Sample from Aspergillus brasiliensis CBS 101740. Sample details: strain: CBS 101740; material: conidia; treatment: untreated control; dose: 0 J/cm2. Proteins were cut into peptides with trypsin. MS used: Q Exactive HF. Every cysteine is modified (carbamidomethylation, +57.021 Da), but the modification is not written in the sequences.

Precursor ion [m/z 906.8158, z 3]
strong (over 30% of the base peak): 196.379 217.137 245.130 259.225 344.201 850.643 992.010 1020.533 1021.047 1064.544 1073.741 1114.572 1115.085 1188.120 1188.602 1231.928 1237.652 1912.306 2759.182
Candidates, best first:
#1 IMVFTSGPATEGPGHVVGPELKEPIR (toss-up, 60%)
Observed mass: 2717.426 Da
Annotated peaks: 1020.53 y20++; 1114.57 y22++; 1188.12 y23++; 1237.65 y24++; 245.13 b2; 344.20 b3; 217.14 a2